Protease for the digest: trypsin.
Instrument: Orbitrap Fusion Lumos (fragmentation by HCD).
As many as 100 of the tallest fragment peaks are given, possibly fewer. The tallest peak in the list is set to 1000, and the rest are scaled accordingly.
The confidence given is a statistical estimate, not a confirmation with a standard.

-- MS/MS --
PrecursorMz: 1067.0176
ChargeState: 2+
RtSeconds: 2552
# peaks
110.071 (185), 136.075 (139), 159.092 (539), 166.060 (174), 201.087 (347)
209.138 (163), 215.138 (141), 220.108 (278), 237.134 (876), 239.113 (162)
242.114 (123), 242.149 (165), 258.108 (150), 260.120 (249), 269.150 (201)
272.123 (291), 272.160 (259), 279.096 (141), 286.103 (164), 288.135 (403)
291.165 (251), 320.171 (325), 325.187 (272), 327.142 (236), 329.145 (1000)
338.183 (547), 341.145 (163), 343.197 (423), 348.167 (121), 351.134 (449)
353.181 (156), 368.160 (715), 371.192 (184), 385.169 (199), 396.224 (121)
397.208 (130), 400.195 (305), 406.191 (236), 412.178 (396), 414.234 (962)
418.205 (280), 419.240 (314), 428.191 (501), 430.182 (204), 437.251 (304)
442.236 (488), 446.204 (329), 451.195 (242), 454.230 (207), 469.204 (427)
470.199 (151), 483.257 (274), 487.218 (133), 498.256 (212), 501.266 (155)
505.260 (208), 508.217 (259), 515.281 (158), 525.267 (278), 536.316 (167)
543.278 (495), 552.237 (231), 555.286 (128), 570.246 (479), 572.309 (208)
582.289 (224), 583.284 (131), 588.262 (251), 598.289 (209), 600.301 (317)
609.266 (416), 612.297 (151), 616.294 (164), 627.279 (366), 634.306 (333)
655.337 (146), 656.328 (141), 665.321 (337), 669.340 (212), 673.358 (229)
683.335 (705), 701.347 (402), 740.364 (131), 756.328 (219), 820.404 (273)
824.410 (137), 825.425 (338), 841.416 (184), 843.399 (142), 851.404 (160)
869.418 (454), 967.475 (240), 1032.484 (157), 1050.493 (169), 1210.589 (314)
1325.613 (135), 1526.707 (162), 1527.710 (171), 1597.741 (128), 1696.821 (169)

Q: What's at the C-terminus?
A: K = lysine.

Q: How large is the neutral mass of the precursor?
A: 2132.021 Da, which is the difference m/z − 1.00728 multiplied by 2.

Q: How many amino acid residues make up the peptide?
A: Residues: 21.

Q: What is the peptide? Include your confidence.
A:
#1 VHTVVASNN(+0.98)GSVFSVEVDGSK (85%)
#2 another sequence or form (15%)

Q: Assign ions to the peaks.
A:
b2	237.134
b3	338.183
y6	634.306
b3-H2O	320.171
b4-H2O	419.240
y12	1210.589
b4	437.251
int VDG	272.123
y10-NH3(2+)	525.267
y8	820.404
y3	291.165
y9	967.475
y4	406.191
y5	505.260
immonium H	110.071
y15+i	1527.710
b11-NH3	1050.493
y17	1696.821
b5	536.316
y6-H2O	616.294
a2	209.138
y15	1526.707
y13	1325.613
y16	1597.741

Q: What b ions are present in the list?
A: b2, b3, b4 and b5.

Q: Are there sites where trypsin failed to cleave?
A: No site was missed.